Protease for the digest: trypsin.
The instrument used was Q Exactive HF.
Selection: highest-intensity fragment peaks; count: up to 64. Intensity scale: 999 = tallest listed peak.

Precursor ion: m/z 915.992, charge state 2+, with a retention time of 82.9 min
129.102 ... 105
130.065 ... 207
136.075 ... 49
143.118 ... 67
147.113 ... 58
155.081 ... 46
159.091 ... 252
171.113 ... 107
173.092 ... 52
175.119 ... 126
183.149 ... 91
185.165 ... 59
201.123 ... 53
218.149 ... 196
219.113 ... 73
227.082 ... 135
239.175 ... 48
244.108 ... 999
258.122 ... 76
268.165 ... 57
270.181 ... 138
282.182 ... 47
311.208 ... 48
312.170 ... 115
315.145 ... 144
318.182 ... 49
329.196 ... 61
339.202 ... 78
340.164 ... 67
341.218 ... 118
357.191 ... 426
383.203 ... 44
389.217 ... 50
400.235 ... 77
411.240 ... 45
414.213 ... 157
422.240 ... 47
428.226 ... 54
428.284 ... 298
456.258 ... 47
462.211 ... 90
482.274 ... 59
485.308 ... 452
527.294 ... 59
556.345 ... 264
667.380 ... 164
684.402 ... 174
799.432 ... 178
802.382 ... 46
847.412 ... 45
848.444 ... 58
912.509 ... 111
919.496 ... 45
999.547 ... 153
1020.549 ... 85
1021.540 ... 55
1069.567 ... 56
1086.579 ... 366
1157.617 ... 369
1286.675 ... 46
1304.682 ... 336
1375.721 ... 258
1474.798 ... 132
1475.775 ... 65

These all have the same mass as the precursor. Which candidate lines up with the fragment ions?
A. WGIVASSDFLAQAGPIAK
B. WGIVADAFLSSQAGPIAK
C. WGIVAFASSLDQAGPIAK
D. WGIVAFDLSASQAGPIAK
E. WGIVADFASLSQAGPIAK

The peptide is WGIVAFASSLDQAGPIAK (C).

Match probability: 99%
Annotated peaks: 147.113 is y1 | 218.149 is y2 | 428.284 is y4 | 485.308 is y5 | 556.345 is y6 | 684.402 is y7 | 799.432 is y8 | 912.509 is y9 | 999.547 is y10 | 1086.579 is y11 | 1157.617 is y12 | 1304.682 is y13 | 1375.721 is y14 | 1474.798 is y15 | 244.108 is b2 | 357.191 is b3 | 456.258 is b4 | 527.294 is b5 | 129.102 is y1-H2O | 201.123 is y2-NH3 | 667.380 is y7-NH3 | 1286.675 is y13-H2O | 329.196 is a3 | 143.118 is GI-CO internal | 155.081 is GP internal | 171.113 is GI internal | 219.113 is AF internal | 268.165 is GPI internal | 270.181 is GIV internal | 282.182 is PIA internal | 318.182 is VAF internal | 339.202 is AGPI internal | 341.218 is GIVA internal | 389.217 is VAFA internal | 159.091 is W immonium